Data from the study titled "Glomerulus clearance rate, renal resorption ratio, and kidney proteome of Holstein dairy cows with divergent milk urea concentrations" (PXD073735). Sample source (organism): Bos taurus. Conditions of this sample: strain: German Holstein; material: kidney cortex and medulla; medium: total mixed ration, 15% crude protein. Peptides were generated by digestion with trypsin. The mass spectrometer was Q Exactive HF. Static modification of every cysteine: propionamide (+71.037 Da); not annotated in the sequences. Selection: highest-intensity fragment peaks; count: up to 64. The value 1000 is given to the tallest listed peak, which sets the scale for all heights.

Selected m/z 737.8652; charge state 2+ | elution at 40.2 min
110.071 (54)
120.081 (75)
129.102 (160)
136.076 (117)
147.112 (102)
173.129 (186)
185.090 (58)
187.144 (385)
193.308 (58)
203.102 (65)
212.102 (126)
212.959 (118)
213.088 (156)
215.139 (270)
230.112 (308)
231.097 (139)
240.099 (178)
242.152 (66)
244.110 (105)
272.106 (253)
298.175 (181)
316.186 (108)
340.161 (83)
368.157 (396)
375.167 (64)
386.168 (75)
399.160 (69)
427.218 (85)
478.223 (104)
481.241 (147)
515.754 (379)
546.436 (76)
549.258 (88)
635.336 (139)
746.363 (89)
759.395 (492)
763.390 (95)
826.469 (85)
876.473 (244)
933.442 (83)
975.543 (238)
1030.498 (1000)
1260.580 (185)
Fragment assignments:
y4 478.223
y5 +A 549.258
y7 +PL 759.395
y8 +C 933.442
y9 +P 1030.498
y9++ 515.754
y11 +TE 1260.580
b2 +TL 215.139
b3 +T 316.186
b3-H2O 298.175
b4-H2O 427.218
a2 187.144
internal TE-CO 203.102
internal TE-H2O 213.088
internal TE 231.097
internal PC-CO 244.110
internal PC 272.106
Shortlist:
- TLTEPCPLASESR [99%]
Modified residues: only the fixed ones
Elemental formula: C61H103N17O23S
Calculated mass: 1473.7133 Da
Error: +1.7 ppm
Intensity explained: 54%
Backbone bonds with an ion: 7 of 12
Protein match: Phosphatidylinositol glycan anchor biosynthesis class T (PIGT, F1N4W0)
Location: 267-279
Measured neutral mass: 1473.716 Da
Order not fixed by the main ion series: T1-L2, P7-L8, S10-R13